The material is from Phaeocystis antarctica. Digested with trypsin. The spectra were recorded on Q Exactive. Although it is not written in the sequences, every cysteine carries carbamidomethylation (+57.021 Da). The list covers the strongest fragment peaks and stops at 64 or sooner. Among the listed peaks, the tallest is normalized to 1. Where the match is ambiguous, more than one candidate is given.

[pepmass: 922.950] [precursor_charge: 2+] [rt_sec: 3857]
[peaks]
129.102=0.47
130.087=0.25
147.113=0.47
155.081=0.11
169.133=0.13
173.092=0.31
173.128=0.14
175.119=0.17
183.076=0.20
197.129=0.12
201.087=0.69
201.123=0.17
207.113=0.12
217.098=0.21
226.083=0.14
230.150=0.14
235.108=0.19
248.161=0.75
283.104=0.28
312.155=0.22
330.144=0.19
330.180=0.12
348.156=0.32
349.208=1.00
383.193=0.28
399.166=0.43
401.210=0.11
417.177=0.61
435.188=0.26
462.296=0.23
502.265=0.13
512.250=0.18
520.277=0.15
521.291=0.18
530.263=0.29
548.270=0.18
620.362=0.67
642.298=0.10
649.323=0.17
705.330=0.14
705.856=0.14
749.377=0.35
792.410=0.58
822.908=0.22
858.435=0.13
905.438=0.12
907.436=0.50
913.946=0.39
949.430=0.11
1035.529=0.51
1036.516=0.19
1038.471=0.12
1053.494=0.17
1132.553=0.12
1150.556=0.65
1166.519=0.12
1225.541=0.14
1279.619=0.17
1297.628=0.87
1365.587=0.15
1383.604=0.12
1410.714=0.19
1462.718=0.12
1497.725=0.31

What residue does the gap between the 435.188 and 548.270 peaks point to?
The separation is 113.082, consistent with leucine or isoleucine (L/I) at residue mass 113.084.

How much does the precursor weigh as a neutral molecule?
1843.885 Da. Working: subtract the proton mass 1.00728 from the m/z, then multiply by 2.

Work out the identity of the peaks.
y1-H2O at 129.10; y1-NH3 at 130.09; y1 at 147.11; a2 at 173.09; internal SL-CO at 173.13; b2-H2O at 183.08; b2 at 201.09; internal SL at 201.12; internal FS-CO at 207.11; internal FS-H2O at 217.10; y2-H2O at 230.15; internal FS at 235.11; y2 at 248.16; b3-H2O at 330.14; b3 at 348.16; y3 at 349.21; b4-H2O at 417.18; b4 at 435.19; y4 at 462.30; a5 at 520.28; b5-H2O at 530.26; b5 at 548.27; y6 at 620.36; y12^2+ at 649.32; y13^2+ at 705.86; y14^2+ at 749.38; y8 at 792.41; y15^2+ at 822.91; y16^2+ at 858.44; y9 at 907.44; precursor-H2O^2+ at 913.95; y10 at 1035.53; b9 at 1053.49; y11-H2O at 1132.55; y11 at 1150.56; b11 at 1225.54; y12-H2O at 1279.62; y12 at 1297.63; b13-H2O at 1365.59; b13 at 1383.60; y13 at 1410.71

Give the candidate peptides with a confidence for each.
EAFSLFDKDGDGTITTK, confident, 99%

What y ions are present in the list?
y1, y2, y3, y4, y6, y8, y9, y10, y11, y12, y13, y14, y15 and y16.

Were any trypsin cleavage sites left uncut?
1 skipped, after K8.

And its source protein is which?
Calmodulin (PANT1444_LOCUS8027, A0A7S0HL05), residues 16 to 32.